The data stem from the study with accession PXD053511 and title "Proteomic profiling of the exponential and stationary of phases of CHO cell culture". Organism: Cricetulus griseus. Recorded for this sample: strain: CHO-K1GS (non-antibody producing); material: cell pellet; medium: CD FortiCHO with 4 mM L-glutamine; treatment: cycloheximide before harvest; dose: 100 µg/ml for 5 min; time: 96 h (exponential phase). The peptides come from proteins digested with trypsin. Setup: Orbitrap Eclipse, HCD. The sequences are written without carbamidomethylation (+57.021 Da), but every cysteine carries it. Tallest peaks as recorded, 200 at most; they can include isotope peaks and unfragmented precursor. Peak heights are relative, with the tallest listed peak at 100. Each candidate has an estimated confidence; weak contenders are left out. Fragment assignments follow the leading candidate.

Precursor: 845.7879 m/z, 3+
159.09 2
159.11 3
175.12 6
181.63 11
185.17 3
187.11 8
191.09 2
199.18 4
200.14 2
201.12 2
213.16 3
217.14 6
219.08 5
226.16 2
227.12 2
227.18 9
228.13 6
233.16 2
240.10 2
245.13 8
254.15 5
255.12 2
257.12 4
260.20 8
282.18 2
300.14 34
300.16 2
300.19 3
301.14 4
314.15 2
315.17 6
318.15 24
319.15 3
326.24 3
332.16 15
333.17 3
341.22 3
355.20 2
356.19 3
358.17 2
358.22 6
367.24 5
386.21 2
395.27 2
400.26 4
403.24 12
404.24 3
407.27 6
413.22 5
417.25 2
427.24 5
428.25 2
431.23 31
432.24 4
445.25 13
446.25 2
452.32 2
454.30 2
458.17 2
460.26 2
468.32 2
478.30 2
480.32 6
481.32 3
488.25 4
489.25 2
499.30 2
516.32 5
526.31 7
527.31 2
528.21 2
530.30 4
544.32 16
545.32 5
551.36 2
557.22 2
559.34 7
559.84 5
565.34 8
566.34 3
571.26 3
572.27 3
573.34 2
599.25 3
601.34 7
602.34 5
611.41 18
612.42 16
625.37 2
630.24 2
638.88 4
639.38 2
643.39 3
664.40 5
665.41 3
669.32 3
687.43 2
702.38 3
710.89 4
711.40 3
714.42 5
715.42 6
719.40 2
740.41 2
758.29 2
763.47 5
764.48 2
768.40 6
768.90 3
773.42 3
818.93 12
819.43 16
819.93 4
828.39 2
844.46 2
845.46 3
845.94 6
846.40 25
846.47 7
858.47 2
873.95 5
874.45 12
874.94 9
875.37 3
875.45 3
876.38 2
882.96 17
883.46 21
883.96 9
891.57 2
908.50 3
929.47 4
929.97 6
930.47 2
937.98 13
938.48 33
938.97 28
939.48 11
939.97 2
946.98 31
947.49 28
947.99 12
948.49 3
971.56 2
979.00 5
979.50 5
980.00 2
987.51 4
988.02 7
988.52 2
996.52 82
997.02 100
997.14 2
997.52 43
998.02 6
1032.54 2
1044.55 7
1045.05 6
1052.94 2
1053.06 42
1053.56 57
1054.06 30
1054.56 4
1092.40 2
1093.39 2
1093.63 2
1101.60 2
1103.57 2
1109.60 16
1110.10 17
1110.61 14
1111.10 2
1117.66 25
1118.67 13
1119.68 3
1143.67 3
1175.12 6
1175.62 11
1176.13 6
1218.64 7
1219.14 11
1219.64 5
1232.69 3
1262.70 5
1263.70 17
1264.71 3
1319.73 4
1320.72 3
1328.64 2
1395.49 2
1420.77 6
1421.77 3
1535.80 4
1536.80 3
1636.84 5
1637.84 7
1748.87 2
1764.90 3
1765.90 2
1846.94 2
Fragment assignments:
  159.11 a2
  185.17 IV-28 internal
  187.11 b2
  191.09 SM-28 internal
  199.18 LI-28 internal
  200.14 VQ-28 internal
  213.16 IV internal
  217.14 ML-28 internal
  219.08 SM internal
  227.18 LI internal
  228.13 VQ internal
  245.13 ML internal
  257.12 QQ internal
  260.20 y2
  300.14 b3-18
  301.14 b3-18 13C
  314.15 SML-18 internal
  318.15 b3
  319.15 b3 13C
  326.24 LIV internal
  332.16 SML internal
  333.17 SML internal 13C
  341.22 IVQ internal
  355.20 PEK internal
  356.19 VQQ internal
  358.17 QQT internal
  358.22 MLI internal
  403.24 a4
  404.24 a4 13C
  407.27 y3
  413.22 b4-18
  431.23 b4
  432.24 b4 13C
  445.25 SMLI internal
  446.25 SMLI internal 13C
  454.30 LIVQ internal
  478.30 y4
  516.32 a5
  526.31 b5-18
  527.31 b5-18 13C
  544.32 b5
  545.32 b5 13C
  559.34 y10^2
  559.84 y10^2 13C
  565.34 y5
  566.34 y5 13C
  625.37 b6-18
  643.39 b6
  664.40 y6
  665.41 y6 13C
  702.38 y13-17^2
  710.89 y13^2
  711.40 y13^2 13C
  763.47 y7
  764.48 y7 13C
  768.40 y14^2
  768.90 y14^2 13C
  818.93 y15^2
  819.43 y15^2 13C
  819.93 y15^2 13C2
  873.95 y16-18^2
  874.45 y16-17^2
  874.94 y16-17^2 13C
  875.45 y16-17^2 13C2
  882.96 y16^2
  883.46 y16^2 13C
  883.96 y16^2 13C2
  891.57 y8
  937.98 y17-18^2
  938.48 y17-17^2
  938.97 y17-17^2 13C
  939.48 y17-17^2 13C2
  939.97 y17-17^2 13C3
  946.98 y17^2
  947.49 y17^2 13C
  947.99 y17^2 13C2
  948.49 y17^2 13C3
  987.51 y18-18^2
  988.02 y18-18^2 13C
  988.52 y18-18^2 13C2
  996.52 y18^2
  997.02 y18^2 13C
  997.52 y18^2 13C2
  998.02 y18^2 13C3
  1044.55 y19-17^2
  1045.05 y19-17^2 13C
  1053.06 y19^2
  1053.56 y19^2 13C
  1054.06 y19^2 13C2
  1054.56 y19^2 13C3
  1109.60 y20^2
  1110.10 y20^2 13C
  1110.61 y20^2 13C2
  1111.10 y20^2 13C3
  1117.66 y10
  1118.67 y10 13C
  1119.68 y10 13C2
  1175.12 y21^2
  1175.62 y21^2 13C
  1176.13 y21^2 13C2
  1218.64 y22^2
  1219.14 y22^2 13C
  1219.64 y22^2 13C2
  1232.69 y11
  1319.73 y12
  1320.72 y12 13C
  1420.77 y13
  1421.77 y13 13C
  1535.80 y14
  1536.80 y14 13C
  1636.84 y15
  1637.84 y15 13C
  1764.90 y16
  1765.90 y16 13C
Top candidate: VSMLIVQQTDTSDPEKVVSAFLK
Conf.: firm
Share of listed intensity explained: 78% | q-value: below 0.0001 | Neutral mass: 2534.342 Da